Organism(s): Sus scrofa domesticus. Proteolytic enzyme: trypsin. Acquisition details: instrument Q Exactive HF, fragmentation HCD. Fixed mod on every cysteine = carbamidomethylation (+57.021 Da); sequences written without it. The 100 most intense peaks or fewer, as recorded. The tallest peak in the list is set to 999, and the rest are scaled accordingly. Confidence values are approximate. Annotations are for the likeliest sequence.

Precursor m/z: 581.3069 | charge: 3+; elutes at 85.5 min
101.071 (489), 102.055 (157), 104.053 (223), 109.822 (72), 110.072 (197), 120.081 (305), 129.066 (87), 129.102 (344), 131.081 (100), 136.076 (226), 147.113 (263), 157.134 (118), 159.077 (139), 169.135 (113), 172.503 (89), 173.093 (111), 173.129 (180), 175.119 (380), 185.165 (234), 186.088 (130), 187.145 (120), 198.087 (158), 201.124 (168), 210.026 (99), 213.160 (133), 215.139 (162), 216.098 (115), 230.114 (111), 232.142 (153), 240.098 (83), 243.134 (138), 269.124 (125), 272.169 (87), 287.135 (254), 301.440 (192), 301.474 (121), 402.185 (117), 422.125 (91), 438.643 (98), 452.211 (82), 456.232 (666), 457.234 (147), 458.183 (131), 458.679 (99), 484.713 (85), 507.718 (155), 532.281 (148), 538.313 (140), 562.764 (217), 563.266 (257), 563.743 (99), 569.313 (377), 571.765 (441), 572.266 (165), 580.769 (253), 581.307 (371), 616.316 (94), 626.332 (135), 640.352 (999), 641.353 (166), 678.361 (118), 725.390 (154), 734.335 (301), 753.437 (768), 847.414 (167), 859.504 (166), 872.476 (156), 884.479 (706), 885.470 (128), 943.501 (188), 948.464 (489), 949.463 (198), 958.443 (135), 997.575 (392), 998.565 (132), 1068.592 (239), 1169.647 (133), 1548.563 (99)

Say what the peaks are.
{"175.119": "y1", "232.142": "y2", "456.232": "y4", "569.313": "y5", "640.352": "y6", "753.437": "y7", "884.479": "y8", "1068.592": "y10", "1169.647": "y11", "159.077": "b2", "287.135": "b3", "269.124": "b3-H2O", "131.081": "a2", "581.307": "precursor 3+", "101.071": "imm Q", "104.053": "imm M", "110.072": "imm H", "457.234": "y4 M+1", "641.353": "y6 M+1"}

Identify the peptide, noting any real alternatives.
* ASQTGQTALMLAISHGR	0.99